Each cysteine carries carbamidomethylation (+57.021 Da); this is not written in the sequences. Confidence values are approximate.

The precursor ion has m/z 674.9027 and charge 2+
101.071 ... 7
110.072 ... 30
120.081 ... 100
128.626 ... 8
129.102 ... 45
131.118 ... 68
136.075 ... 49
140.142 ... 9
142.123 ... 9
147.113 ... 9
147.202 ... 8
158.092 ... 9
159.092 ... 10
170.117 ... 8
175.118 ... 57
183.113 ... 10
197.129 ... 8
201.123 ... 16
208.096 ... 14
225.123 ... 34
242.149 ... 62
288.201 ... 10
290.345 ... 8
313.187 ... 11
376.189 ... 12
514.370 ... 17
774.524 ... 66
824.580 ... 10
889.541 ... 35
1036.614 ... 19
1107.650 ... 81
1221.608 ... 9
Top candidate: LQAFDFLLLLR
Confidence: very strong
Chemical formula: C66H105N15O15 | Calculated mass: 1347.7915 Da | Intensity explained: 61% | Cleavages seen: 7 of 10 | Species: Homo sapiens | Observed mass: 1347.791 Da | Order not fixed by the main ion series: L1-Q2, F6-L7
Fragment matches:
m/z 101.071: immonium Q
m/z 120.081: immonium F
m/z 158.092: y1-NH3
m/z 175.118: y1
m/z 225.123: b2-NH3
m/z 242.149: b2
m/z 288.201: y2
m/z 313.187: b3
m/z 376.189: DFL internal
m/z 514.370: y4
m/z 774.524: y6
m/z 889.541: y7
m/z 1036.614: y8
m/z 1107.650: y9

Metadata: The sample derives from Homo sapiens. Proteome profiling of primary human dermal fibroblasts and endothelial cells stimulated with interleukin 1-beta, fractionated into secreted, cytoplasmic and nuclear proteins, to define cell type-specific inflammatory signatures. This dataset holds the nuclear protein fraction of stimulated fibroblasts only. Sample conditions: material: fibroblast cells; treatment: interleukin 1-beta; extract: nuclear protein fraction; method: data-dependent LC-MS/MS, Q Exactive, label-free. Proteins were digested with trypsin. Spectra were acquired by HCD fragmentation.